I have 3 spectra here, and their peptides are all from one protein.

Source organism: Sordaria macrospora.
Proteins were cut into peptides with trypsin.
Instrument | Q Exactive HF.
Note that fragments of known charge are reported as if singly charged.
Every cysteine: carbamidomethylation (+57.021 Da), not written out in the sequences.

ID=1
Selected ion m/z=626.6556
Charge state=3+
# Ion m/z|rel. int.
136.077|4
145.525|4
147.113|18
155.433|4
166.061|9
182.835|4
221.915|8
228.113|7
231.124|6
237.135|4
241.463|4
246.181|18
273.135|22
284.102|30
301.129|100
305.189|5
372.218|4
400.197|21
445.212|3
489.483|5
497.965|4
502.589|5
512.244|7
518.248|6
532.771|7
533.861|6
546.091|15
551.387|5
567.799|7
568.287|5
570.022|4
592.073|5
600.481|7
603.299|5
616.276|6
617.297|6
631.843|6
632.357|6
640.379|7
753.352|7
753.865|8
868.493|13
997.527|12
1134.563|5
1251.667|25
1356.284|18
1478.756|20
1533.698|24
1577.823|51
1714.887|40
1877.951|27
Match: YHVTDKHEDLTGHVVK
Conf.: very high, 99%
Peak labels: 147.113 is y1 | 246.181 is y2 | 640.379 is y6 | 868.493 is y8 | 997.527 is y9 | 567.799 is y10²⁺ | 631.843 is y11²⁺ | 1478.756 is y13 | 1577.823 is y14 | 1714.887 is y15 | 301.129 is b2 | 400.197 is b3 | 616.276 is b5 | 1533.698 is b13 | 273.135 is a2 | 1877.951 is precursor | 237.135 is internal HV | 136.077 is immonium Y

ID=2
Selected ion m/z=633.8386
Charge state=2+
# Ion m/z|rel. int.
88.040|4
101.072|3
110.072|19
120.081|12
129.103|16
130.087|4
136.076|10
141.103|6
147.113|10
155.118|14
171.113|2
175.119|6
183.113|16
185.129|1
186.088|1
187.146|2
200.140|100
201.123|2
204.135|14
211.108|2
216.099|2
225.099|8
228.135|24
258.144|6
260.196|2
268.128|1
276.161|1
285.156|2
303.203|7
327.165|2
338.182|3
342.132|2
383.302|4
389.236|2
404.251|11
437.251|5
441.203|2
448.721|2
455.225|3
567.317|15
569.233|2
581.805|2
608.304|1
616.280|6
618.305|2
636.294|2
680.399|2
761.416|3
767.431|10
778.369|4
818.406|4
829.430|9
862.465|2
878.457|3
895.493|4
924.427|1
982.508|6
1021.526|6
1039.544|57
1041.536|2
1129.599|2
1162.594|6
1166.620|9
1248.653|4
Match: NIGSQSIYTVGK
Conf.: very high, 99%
Peak labels: 147.113 is y1 | 204.135 is y2 | 303.203 is y3 | 404.251 is y4 | 567.317 is y5 | 680.399 is y6 | 767.431 is y7 | 895.493 is y8 | 1039.544 is y10 | 228.135 is b2 | 285.156 is b3 | 129.103 is y1-H2O | 130.087 is y1-NH3 | 878.457 is y8-NH3 | 1021.526 is y10-H2O | 211.108 is b2-NH3 | 268.128 is b3-NH3 | 200.140 is a2 | 171.113 is internal IG | 183.113 is internal SI-H2O | 201.123 is internal SI | 216.099 is internal SQ | 258.144 is internal IGS | 101.072 is immonium Q | 136.076 is immonium Y

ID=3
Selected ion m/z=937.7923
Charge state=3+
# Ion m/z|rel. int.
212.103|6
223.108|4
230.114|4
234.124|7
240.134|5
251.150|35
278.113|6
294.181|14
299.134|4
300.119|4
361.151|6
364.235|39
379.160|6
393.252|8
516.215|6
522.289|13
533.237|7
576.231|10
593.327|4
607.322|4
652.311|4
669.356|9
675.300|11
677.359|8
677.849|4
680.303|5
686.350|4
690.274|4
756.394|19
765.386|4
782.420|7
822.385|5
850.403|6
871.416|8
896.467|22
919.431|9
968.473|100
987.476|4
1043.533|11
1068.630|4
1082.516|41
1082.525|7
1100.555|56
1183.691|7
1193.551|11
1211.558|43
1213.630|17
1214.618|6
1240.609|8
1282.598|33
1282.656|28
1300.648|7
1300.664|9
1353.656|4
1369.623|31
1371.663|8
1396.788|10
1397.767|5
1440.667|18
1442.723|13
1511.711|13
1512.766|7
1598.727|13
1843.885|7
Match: IHIPTGYNFGLSAASAENPDSFEVFK
Conf.: very high, 99%
Peak labels: 294.181 is y2 | 393.252 is y3 | 522.289 is y4 | 669.356 is y5 | 756.394 is y6 | 871.416 is y7 | 968.473 is y8 | 1082.516 is y9 | 1211.558 is y10 | 1282.598 is y11 | 1369.623 is y12 | 1440.667 is y13 | 1511.711 is y14 | 1598.727 is y15 | 251.150 is b2 | 364.235 is b3 | 782.420 is b7 | 896.467 is b8 | 1043.533 is b9 | 1100.555 is b10 | 1213.630 is b11 | 607.322 is b11²⁺ | 1300.664 is b12 | 686.350 is b13²⁺ | 1442.723 is b14 | 765.386 is b15²⁺ | 1843.885 is b18 | 1193.551 is y10-H2O | 1082.525 is b10-H2O | 1282.656 is b12-H2O | 677.359 is b13-H2O²⁺ | 677.849 is b13-NH3²⁺ | 1512.766 is b15-NH3 | 212.103 is internal NP | 230.114 is internal SAA | 278.113 is internal YN | 300.119 is internal PDS | 533.237 is internal PTGYN | 576.231 is internal PDSFE | 675.300 is internal PDSFEV | 680.303 is internal PTGYNF

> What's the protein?
L-type lectin-like domain-containing protein (SMACR_02261, A0A8S8ZJP9).

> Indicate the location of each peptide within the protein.
NIGSQSIYTVGK (113-124), IHIPTGYNFGLSAASAENPDSFEVFK (204-229), YHVTDKHEDLTGHVVK (417-432).

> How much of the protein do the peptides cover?
11% coverage, from 54 of 471 residues.